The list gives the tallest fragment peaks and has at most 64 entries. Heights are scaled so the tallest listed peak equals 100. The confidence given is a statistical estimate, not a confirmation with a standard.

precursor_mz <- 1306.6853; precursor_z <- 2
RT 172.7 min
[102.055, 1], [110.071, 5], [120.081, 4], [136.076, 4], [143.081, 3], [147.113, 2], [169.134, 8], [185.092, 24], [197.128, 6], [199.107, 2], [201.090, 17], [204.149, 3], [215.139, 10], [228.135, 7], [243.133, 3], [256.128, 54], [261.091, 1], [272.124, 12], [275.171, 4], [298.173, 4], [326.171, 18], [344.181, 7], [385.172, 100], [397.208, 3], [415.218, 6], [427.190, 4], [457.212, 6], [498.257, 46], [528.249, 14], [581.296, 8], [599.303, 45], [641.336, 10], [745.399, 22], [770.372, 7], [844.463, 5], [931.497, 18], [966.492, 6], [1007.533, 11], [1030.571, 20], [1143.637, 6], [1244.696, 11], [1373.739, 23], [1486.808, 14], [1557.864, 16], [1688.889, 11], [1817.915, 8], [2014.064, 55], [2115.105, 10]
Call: [Acetyl]-AAAELTPVEMAIETIVSVFVSHAGK 0.99
Mass error: -0.3 ppm
Intensity explained: 93%
Species: Gallus gallus
Precursor neutral mass: 2611.356 Da
Marked peaks:
  147.113 y1
  275.171 y3
  745.399 y7
  844.463 y8
  931.497 y9
  1030.571 y10
  1143.637 y11
  1244.696 y12
  1373.739 y13
  1486.808 y14
  1557.864 y15
  1688.889 y16
  1817.915 y17
  2014.064 y19
  1007.533 y19^2
  2115.105 y20
  185.092 b2
  256.128 b3
  385.172 b4
  498.257 b5
  599.303 b6
  581.296 b6-18
  228.135 a3
  143.081 internal-AA
  169.134 internal-PV-28
  197.128 internal-PV
  199.107 internal-TP
  215.139 internal-LT
  243.133 internal-EL
  261.091 internal-EM
  272.124 internal-AAE
  298.173 internal-TPV
  326.171 internal-PVE
  344.181 internal-ELT
  415.218 internal-AELT
  457.212 internal-PVEM
  528.249 internal-PVEMA
  641.336 internal-PVEMAI
  102.055 immonium E
  110.071 immonium H
  120.081 immonium F

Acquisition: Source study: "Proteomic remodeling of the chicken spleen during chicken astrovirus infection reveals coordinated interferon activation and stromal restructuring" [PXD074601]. Sample organism: Gallus gallus. Sample details: strain: specific-pathogen-free White Leghorn; material: spleen; time: 4 days post-infection. The peptides result from digestion with trypsin. The mass spectrometer was Q Exactive.